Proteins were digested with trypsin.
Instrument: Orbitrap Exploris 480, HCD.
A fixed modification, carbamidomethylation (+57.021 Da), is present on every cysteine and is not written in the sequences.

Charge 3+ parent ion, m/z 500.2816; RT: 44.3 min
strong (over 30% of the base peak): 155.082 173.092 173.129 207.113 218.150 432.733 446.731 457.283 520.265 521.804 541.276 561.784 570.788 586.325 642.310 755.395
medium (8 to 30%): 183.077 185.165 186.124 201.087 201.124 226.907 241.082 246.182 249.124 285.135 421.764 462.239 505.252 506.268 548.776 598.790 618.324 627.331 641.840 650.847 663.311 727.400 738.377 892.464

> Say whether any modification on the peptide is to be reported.
No reportable modification.

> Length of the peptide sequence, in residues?
A total of 12 residues.

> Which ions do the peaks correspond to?
- y2 +VK, 246.182
- b4, 505.252
- b5 +H, 642.310
- b6 +L, 755.395
- b7++ +H, 446.731
- b8++ +F, 520.265
- b9++ +T, 570.788
- b10++ +L, 627.331
- b9-H2O++, 561.784
- b10-H2O++, 618.324
- a2, 207.113
- a6, 727.400
- internal FT, 249.124
- internal HF, 285.135

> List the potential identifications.
SFNRHLHFTLVK
Confidence: 99%

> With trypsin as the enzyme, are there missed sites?
Uncut after R4; total 1.

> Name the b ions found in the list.
b4, b5, b6, b7, b8, b9 and b10.

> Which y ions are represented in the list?
y2.

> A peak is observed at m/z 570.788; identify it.
m/z 570.788 = b9++; the first 9 residues (SFNRHLHFT), charge 2+.